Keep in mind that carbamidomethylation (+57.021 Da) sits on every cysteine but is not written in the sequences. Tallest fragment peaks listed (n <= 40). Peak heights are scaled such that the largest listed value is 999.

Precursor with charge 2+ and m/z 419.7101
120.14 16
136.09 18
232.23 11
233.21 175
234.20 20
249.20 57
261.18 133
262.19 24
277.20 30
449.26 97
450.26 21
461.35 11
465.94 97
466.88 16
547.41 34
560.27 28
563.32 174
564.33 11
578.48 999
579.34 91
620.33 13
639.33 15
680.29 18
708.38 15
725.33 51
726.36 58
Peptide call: LFEAACK, probability 80%
Interpreted peaks: y5 578.48, a2 233.21, b2 261.18, y4 449.26, y5 M+1 579.34, y6 725.33, y5-H2O 560.27, y4 M+1 450.26, F immonium 120.14, b4 461.35

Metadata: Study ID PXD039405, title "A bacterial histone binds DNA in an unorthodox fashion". Sample details: organism: Bdellovibrio bacteriovorus; material: cells; extract: sucrose gradient top fraction (soluble cytosolic proteins); method: LTQ Orbitrap Velos, CID, 120 min stepped gradient. The proteins underwent trypsin digestion. Tandem mass spectra were obtained by CID. The fragment scans are low resolution (about ±0.5 m/z).